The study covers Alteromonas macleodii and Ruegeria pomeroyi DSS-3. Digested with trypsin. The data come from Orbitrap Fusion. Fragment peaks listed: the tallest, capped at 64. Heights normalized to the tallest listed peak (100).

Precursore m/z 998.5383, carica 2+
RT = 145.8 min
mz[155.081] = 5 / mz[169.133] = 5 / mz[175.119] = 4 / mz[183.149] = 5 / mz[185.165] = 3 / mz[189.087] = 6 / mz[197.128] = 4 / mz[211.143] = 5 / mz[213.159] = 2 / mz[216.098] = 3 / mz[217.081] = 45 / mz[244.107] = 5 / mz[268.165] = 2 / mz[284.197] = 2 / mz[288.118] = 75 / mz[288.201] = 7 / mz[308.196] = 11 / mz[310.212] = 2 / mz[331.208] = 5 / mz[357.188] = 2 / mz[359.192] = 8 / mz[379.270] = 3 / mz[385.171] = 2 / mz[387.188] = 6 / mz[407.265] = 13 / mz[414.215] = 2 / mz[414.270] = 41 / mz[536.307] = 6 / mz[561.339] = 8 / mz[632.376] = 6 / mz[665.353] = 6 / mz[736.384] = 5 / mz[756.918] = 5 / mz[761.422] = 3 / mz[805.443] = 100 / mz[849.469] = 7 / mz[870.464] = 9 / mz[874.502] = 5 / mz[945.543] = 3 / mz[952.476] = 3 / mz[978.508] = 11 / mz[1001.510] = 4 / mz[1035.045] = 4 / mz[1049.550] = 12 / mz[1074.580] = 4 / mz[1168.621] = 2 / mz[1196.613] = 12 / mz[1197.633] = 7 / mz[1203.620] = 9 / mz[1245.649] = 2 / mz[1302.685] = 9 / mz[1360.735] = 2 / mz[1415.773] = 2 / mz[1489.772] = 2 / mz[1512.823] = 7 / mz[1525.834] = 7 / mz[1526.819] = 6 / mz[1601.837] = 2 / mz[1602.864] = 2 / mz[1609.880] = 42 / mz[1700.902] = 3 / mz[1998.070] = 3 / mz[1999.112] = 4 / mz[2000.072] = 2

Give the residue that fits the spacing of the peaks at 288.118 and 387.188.
A difference of 99.070 is observed; it matches valine (V), residue mass 99.068.

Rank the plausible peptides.
SEAVPPIVEEALEAFPGLK
Assignment confidence: 0.99

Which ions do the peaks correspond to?
ion	m/z
int. PG	155.081
int. VP-CO	169.133
int. PI-CO	183.149
int. IV-CO	185.165
a2	189.087
int. VP	197.128
int. PI	211.143
int. IV	213.159
b2	217.081
int. AVP	268.165
b3	288.118
int. PPI	308.196
int. PIV	310.212
a4	359.192
b4	387.188
int. VPPI	407.265
y4	414.270
int. PPIVE	536.307
y5	561.339
y6	632.376
int. PPIVEE	665.353
y14^2	756.918
y7	761.422
y15^2	805.443
y8	874.502
y9	945.543
y10	1074.580
y11	1203.620
y12	1302.685
y13	1415.773
y14	1512.823
y15	1609.880
Probably co-isolated: NTAAGNLGLIAPTVVIEDDIKELTVDGVR [z=3] - y1 175.119, b2 216.098, y3 331.208, y14 1601.837, y15 1700.902, y18 1998.070